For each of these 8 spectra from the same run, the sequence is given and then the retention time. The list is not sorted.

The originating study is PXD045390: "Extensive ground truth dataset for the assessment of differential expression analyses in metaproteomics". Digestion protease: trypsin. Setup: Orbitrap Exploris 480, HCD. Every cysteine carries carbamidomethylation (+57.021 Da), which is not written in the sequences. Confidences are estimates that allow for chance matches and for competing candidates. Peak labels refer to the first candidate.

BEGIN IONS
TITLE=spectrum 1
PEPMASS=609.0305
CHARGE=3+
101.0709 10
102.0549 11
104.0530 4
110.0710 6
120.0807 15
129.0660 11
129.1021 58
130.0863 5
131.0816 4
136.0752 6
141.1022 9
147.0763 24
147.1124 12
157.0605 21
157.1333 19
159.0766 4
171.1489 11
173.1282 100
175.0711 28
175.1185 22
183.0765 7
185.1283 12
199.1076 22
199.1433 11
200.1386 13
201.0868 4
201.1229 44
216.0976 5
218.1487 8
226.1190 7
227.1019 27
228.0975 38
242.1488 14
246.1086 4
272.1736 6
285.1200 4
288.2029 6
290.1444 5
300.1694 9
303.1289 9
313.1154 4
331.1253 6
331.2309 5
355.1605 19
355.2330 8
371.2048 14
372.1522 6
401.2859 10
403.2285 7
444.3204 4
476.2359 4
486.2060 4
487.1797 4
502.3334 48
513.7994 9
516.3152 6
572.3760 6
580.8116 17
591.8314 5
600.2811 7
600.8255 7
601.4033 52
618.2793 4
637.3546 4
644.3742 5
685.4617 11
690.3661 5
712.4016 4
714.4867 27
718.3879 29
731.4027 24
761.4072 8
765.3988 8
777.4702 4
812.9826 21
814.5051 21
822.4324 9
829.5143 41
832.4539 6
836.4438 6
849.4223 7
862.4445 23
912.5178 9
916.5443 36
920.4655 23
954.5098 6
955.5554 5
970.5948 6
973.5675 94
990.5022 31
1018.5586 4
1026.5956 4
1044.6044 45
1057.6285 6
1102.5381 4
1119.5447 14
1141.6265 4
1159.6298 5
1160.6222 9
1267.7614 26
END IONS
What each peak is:
* 101.0709 = Q immonium
* 102.0549 = E immonium
* 129.1021 = y1-H2O
* 130.0863 = y1-NH3
* 147.1124 = y1
* 173.1282 = a2
* 200.1386 = y2-H2O
* 201.1229 = b2
* 218.1487 = y2
* 331.2309 = y3
* 444.3204 = y4
* 572.3760 = y5
* 685.4617 = y6
* 777.4702 = y15++
* 812.9826 = y16++
* 814.5051 = y7
* 912.5178 = b10
* 970.5948 = y9
* 1057.6285 = y10
* 1267.7614 = y12
Peptide: SLASAKPISGVELQLLAK, 99%
Likely interfering peptide: SSAGSDLVTLLR (2+, m/z 609.84): b2 175.0711, y1 175.1185, b3 246.1086, y2 288.2029, b4 303.1289, y3 401.2859, y4 502.3334, y5 601.4033, y6 714.4867, y7 829.5143, y8 916.5443, y9 973.5675, y10 1044.6044
Elution time: 92.9 minutes

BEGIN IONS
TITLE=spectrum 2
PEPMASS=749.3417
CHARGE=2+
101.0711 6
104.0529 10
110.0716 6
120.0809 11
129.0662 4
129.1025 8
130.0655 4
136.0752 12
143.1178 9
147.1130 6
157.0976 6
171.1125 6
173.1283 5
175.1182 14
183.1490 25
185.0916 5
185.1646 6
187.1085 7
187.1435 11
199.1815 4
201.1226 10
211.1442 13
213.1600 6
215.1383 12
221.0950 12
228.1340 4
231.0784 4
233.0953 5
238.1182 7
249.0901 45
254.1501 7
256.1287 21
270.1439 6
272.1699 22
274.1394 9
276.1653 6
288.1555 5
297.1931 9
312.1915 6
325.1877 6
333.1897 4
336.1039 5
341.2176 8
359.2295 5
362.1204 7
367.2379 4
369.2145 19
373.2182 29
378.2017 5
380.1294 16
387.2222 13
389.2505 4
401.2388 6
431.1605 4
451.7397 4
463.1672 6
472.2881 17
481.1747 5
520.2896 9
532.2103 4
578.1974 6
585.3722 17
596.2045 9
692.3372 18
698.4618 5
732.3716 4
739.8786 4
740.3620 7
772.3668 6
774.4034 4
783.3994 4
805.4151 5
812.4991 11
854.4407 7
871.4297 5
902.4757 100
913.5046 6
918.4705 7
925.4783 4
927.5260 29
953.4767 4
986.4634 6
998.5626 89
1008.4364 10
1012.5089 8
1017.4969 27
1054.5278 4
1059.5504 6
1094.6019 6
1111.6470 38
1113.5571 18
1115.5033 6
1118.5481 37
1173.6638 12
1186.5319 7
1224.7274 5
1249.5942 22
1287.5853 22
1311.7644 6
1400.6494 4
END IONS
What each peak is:
* 104.0529 = M immonium
* 175.1182 = y1
* 185.0916 = b2-CH4SO
* 221.0950 = a2
* 231.0784 = b2-H2O
* 249.0901 = b2
* 276.1653 = y2
* 362.1204 = b3-H2O
* 380.1294 = b3
* 389.2505 = y3
* 451.7397 = y8++
* 463.1672 = b4-H2O
* 481.1747 = b4
* 520.2896 = y4
* 578.1974 = b5-H2O
* 596.2045 = b5
* 692.3372 = y6
* 805.4151 = y7
* 902.4757 = y8
* 1017.4969 = y9
* 1118.5481 = y10
* 1249.5942 = y11
Peptide: M[Oxidation]TMTDPLGDMLTR, 99%
Likely interfering peptide: VSSLIADNLIVTPR (2+, m/z 749.44): b2 187.1085, y2 272.1699, b3 274.1394, y3 373.2182, b4 387.2222, y4 472.2881, y5 585.3722, y7 812.4991, y8 927.5260, y9 998.5626, y10 1111.6470, y11 1224.7274, y12 1311.7644
Elution time: 103.8 minutes

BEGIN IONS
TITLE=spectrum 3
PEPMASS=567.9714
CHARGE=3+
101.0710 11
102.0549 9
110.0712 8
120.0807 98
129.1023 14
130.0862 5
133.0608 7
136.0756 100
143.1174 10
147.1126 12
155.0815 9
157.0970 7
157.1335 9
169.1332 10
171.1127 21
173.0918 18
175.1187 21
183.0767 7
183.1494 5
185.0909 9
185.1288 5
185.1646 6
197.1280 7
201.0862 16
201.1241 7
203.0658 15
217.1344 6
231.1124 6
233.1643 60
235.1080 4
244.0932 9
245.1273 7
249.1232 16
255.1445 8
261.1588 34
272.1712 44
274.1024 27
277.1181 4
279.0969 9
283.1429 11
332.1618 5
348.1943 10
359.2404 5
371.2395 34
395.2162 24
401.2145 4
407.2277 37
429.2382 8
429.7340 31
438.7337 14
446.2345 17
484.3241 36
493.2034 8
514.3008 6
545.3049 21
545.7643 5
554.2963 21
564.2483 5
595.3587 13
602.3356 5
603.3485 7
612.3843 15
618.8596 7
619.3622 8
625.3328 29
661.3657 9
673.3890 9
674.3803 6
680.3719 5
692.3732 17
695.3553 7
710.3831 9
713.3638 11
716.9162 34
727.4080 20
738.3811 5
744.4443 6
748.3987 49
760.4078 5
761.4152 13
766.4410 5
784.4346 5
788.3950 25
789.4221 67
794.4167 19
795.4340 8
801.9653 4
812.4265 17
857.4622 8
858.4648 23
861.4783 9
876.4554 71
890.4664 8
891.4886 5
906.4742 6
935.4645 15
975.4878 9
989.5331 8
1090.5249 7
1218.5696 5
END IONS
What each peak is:
* 101.0710 = Q immonium
* 102.0549 = E immonium
* 110.0712 = H immonium
* 120.0807 = F immonium
* 136.0756 = Y immonium
* 175.1187 = y1
* 233.1643 = a2
* 255.1445 = y2-NH3
* 261.1588 = b2
* 272.1712 = y2
* 371.2395 = y3
* 484.3241 = y4
* 545.7643 = b9++
* 595.3587 = y5-NH3
* 612.3843 = y5
* 695.3553 = b6-H2O
* 710.3831 = y6-NH3
* 713.3638 = b6
* 727.4080 = y6
* 784.4346 = a7
* 794.4167 = b7-H2O
* 812.4265 = b7
* 890.4664 = y7
* 975.4878 = b8
* 989.5331 = y8
* 1090.5249 = b9
* 1218.5696 = b10
Peptide: LFVHESVYDQLVPR, 99%
Likely interfering peptide: EAFYAFPYK (2+, m/z 568.28): y1 147.1126, b2 201.0862, y3 407.2277, y4 554.2963, y5 625.3328, y6 788.3950, y7 935.4645
Elution time: 90.7 minutes

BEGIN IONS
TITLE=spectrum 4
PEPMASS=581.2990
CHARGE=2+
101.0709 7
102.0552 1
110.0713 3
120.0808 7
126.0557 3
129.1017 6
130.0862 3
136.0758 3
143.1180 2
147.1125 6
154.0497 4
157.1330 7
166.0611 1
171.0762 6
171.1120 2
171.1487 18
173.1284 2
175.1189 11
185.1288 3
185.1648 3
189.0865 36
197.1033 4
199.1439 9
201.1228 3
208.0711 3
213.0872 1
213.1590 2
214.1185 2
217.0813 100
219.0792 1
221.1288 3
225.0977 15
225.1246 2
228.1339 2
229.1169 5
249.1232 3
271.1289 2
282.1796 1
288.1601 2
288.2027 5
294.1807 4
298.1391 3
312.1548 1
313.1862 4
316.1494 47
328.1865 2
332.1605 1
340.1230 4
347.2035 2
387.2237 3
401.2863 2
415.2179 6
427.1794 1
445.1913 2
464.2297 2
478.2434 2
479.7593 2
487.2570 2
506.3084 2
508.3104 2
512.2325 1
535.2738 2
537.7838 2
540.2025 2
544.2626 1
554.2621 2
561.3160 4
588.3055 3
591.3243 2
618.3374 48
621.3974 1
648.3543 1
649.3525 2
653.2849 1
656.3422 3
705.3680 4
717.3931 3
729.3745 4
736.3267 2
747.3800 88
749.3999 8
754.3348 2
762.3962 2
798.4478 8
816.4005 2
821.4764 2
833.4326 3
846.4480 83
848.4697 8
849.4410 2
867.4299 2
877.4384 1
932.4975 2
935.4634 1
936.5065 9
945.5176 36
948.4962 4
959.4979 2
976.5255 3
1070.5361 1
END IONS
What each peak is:
* 102.0552 = E immonium
* 171.1487 = internal VV-CO
* 175.1189 = y1
* 189.0865 = a2
* 199.1439 = internal VV
* 201.1228 = internal EV-CO
* 217.0813 = b2
* 229.1169 = internal EV
* 288.2027 = y2
* 298.1391 = b3-H2O
* 316.1494 = b3
* 328.1865 = internal EVV
* 387.2237 = a4
* 401.2863 = y3
* 415.2179 = b4
* 537.7838 = y9++
* 544.2626 = b5
* 561.3160 = y4
* 618.3374 = y5
* 729.3745 = y6-H2O
* 747.3800 = y6
* 846.4480 = y7
* 945.5176 = y8
Peptide: SEVVEGCIIR, 99%
Elution time: 63.6 minutes

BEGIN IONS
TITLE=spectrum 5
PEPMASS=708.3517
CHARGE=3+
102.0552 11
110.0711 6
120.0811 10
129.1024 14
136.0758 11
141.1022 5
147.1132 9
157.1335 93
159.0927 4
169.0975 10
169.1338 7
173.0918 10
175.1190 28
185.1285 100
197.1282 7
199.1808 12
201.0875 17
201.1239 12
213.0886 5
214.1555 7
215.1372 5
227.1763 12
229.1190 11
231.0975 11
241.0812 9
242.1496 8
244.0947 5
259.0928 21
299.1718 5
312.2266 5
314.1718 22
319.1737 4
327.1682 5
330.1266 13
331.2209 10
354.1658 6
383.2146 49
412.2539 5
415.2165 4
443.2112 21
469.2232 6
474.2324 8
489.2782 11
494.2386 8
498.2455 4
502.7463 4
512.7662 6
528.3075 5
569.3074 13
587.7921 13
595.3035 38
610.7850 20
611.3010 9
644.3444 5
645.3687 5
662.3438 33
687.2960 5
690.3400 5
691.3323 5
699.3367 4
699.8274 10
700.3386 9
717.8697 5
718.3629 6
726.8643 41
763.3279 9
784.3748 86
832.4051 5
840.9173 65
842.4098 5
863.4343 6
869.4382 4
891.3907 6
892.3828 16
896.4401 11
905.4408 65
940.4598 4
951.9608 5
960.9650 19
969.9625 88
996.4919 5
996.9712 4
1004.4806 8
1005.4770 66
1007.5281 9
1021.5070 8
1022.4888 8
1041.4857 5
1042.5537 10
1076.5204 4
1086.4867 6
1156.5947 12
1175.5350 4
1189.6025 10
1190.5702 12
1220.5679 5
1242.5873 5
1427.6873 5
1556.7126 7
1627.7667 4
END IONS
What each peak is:
* 102.0552 = E immonium
* 110.0711 = H immonium
* 157.1335 = a2
* 173.0918 = internal AE-CO
* 175.1190 = y1
* 185.1285 = b2
* 201.0875 = internal AE
* 201.1239 = internal LD-CO
* 214.1555 = internal QL-CO
* 229.1190 = internal LD
* 231.0975 = internal EE-CO
* 241.0812 = internal EE-H2O
* 242.1496 = internal QL
* 259.0928 = internal EE
* 314.1718 = b3
* 383.2146 = y3
* 415.2165 = a4
* 443.2112 = b4
* 494.2386 = internal QLDH
* 498.2455 = y4
* 512.7662 = y8++
* 569.3074 = y9++
* 662.3438 = y11++
* 717.8697 = y12-H2O++
* 726.8643 = y12++
* 784.3748 = y13++
* 832.4051 = y14-NH3++
* 840.9173 = y14++
* 896.4401 = y15-H2O++
* 905.4408 = y15++
* 960.9650 = y16-H2O++
* 969.9625 = y16++
* 996.9712 = y17-NH3++
* 1005.4770 = y17++
Peptide: LAEELDEGELREQLDHAR, 99%
Elution time: 74.9 minutes

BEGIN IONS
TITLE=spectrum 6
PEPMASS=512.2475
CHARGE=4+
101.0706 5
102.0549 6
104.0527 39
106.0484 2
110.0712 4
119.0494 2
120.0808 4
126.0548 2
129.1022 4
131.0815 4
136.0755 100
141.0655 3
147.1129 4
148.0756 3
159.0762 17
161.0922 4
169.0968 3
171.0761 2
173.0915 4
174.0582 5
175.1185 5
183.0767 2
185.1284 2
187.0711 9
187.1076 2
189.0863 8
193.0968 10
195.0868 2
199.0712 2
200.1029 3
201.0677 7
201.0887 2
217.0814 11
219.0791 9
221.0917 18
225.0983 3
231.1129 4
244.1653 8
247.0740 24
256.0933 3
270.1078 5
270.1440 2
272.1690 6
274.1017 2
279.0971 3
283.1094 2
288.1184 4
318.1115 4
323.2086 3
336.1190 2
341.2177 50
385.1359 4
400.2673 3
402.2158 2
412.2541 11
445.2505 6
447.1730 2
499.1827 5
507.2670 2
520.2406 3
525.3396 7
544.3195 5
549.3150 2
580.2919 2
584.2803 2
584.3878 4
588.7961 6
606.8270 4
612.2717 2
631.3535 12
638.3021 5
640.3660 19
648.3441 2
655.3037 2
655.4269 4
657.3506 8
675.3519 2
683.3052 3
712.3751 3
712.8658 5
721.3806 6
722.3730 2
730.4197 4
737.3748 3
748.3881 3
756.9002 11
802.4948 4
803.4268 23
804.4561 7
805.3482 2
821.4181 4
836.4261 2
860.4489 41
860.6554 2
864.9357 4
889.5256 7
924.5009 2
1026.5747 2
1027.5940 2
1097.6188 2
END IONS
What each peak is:
* 101.0706 = Q immonium
* 102.0549 = E immonium
* 104.0527 = M immonium
* 110.0712 = H immonium
* 120.0808 = F immonium
* 175.1185 = y1
* 219.0791 = a2
* 247.0740 = b2
* 256.0933 = internal DAS-H2O
* 270.1078 = internal ASE-H2O
* 272.1690 = y2
* 274.1017 = internal DAS
* 288.1184 = internal ASE
* 318.1115 = b3
* 400.2673 = y3
* 549.3150 = y10++
* 584.3878 = y5
* 606.8270 = y11++
* 648.3441 = y12-H2O++
* 655.4269 = y6
* 657.3506 = y12++
* 712.3751 = y13-H2O++
* 712.8658 = y13-NH3++
* 721.3806 = y13++
* 748.3881 = y14-NH3++
* 756.9002 = y14++
* 802.4948 = y7
* 821.4181 = y15++
* 864.9357 = y16++
* 889.5256 = y8
* 1026.5747 = y9
* 1097.6188 = y10
Peptide: MDASEAQTDAHSFAALKPR, 99%
Elution time: 65.8 minutes

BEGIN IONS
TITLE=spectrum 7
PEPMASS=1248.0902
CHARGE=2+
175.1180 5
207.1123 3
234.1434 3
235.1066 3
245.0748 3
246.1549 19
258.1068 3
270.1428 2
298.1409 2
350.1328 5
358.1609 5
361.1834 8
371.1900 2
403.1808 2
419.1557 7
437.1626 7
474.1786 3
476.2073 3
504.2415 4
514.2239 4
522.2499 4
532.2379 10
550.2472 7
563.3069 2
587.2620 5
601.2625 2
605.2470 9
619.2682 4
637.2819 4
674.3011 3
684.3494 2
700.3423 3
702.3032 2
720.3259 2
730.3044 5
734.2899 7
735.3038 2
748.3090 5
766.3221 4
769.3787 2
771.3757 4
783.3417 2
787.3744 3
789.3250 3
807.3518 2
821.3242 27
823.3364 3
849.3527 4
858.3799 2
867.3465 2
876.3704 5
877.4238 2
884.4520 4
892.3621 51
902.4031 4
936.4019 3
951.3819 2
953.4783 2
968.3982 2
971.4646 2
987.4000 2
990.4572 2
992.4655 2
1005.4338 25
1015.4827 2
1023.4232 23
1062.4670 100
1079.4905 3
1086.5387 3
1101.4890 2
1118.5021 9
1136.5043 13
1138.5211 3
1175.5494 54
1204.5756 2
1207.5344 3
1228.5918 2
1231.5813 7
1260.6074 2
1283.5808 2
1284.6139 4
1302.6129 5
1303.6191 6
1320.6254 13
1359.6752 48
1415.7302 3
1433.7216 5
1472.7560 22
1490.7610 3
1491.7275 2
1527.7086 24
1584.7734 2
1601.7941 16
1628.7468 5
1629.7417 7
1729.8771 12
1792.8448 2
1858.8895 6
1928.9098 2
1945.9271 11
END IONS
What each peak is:
* 175.1180 = y1
* 207.1123 = a2
* 235.1066 = b2
* 245.0748 = internal ED
* 246.1549 = y2
* 258.1068 = internal EQ
* 350.1328 = b3
* 361.1834 = y3
* 371.1900 = internal QEI
* 403.1808 = internal DSLS
* 419.1557 = b4-H2O
* 437.1626 = b4
* 474.1786 = internal SEQE
* 476.2073 = y4
* 522.2499 = a5
* 532.2379 = b5-H2O
* 550.2472 = b5
* 605.2470 = y5
* 619.2682 = b6-H2O
* 637.2819 = b6
* 734.2899 = y6
* 748.3090 = b7-H2O
* 766.3221 = b7
* 821.3242 = y7
* 876.3704 = b8-H2O
* 892.3621 = y8
* 1005.4338 = y9
* 1023.4232 = b9
* 1062.4670 = y10
* 1118.5021 = b10-H2O
* 1136.5043 = b10
* 1175.5494 = y11
* 1204.5756 = y22++
* 1231.5813 = b11-H2O
* 1302.6129 = b12-H2O
* 1303.6191 = b12-H2O iso1
* 1320.6254 = b12
* 1359.6752 = y13
* 1433.7216 = b13
* 1472.7560 = y14
* 1584.7734 = y15-NH3
* 1601.7941 = y15
* 1858.8895 = y17
* 1928.9098 = y18-NH3
* 1945.9271 = y18
Peptide: SFDSLSEQEILALGIASEEDDAR, 99%
Elution time: 122.0 minutes

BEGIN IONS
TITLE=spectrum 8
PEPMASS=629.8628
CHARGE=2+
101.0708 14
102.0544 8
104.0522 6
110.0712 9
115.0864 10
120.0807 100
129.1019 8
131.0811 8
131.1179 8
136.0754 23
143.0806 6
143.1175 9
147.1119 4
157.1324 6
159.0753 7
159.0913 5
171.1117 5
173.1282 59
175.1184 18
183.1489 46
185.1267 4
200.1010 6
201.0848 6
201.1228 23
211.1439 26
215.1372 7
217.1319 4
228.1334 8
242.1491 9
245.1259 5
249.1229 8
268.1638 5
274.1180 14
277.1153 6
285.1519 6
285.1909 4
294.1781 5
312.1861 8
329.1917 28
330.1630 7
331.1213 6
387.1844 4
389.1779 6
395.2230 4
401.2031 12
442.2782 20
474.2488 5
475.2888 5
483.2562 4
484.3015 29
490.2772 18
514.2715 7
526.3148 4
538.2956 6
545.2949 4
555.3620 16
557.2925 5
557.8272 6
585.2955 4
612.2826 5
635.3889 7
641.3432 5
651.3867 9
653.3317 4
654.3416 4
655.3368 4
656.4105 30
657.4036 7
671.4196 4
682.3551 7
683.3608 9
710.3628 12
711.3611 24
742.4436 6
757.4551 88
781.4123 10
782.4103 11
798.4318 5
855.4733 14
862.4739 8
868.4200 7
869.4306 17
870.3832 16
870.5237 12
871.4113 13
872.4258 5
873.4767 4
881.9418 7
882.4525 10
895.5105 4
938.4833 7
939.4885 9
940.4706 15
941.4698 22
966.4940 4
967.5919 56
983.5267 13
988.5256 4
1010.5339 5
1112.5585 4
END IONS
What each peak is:
* 120.0807 = F immonium
* 175.1184 = y1
* 268.1638 = internal LPG
* 274.1180 = b3-H2O
* 329.1917 = y3
* 389.1779 = b4
* 442.2782 = y4
* 475.2888 = y9-H2O++
* 484.3015 = y9++
* 555.3620 = y5
* 557.8272 = y10++
* 585.2955 = b6-H2O
* 656.4105 = y6
* 757.4551 = y7
* 870.5237 = y8
* 967.5919 = y9
Peptide: GSFPITTILPGR, 99%
Elution time: 104.8 minutes